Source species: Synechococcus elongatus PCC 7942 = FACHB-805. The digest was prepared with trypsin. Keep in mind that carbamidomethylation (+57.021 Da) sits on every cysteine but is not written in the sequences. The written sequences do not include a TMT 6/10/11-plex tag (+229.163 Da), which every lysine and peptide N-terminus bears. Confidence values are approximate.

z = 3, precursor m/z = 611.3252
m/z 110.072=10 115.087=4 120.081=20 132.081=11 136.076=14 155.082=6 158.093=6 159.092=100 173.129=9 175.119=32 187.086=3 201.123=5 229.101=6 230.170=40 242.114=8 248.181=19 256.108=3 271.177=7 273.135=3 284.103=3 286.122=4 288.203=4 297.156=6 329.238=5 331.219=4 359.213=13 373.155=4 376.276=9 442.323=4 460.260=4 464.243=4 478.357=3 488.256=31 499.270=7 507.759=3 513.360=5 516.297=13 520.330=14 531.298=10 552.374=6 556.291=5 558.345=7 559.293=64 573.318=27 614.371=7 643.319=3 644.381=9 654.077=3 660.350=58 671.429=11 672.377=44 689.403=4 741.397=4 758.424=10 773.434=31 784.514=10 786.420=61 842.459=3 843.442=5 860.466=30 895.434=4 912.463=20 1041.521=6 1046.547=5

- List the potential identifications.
  EEALNWSLSGPMLR
Certainty: 99%

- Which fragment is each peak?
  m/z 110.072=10 [?] 115.087=4 [?] 120.081=20 [?] 132.081=11 [?] 136.076=14 [?] 155.082=6 [int GP] 158.093=6 [y1-NH3+] 159.092=100 [immonium W] 173.129=9 [int SL-CO] 175.119=32 [y1+] 187.086=3 [?] 201.123=5 [int SL] 229.101=6 [int PM] 230.170=40 [cleaved tag] 242.114=8 [int SGP] 248.181=19 [?] 256.108=3 [?] 271.177=7 [y2-NH3+] 273.135=3 [?] 284.103=3 [?] 286.122=4 [int GPM] 288.203=4 [y2+] 297.156=6 [?] 329.238=5 [?] 331.219=4 [a1+] 359.213=13 [b1+] 373.155=4 [int SGPM] 376.276=9 [?] 442.323=4 [?] 460.260=4 [a2+] 464.243=4 [?] 478.357=3 [?] 488.256=31 [b2+] 499.270=7 [y4-NH3+] 507.759=3 [?] 513.360=5 [?] 516.297=13 [y4+] 520.330=14 [?] 531.298=10 [a3+] 552.374=6 [?] 556.291=5 [y5-NH3+] 558.345=7 [?] 559.293=64 [b3+] 573.318=27 [y5+] 614.371=7 [?] 643.319=3 [y6-NH3+] 644.381=9 [a4+] 654.077=3 [?] 660.350=58 [y6+] 671.429=11 [?] 672.377=44 [b4+] 689.403=4 [?] 741.397=4 [?] 758.424=10 [a5+] 773.434=31 [y7+] 784.514=10 [?] 786.420=61 [b5+] 842.459=3 [y8-H2O+] 843.442=5 [y8-NH3+] 860.466=30 [y8+] 895.434=4 [?] 912.463=20 [?] 1041.521=6 [b7-H2O+] 1046.547=5 [y9+]

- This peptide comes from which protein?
  NAD(P)H-quinone oxidoreductase subunit H (ndhH, Q31ME6), residues 213 to 226.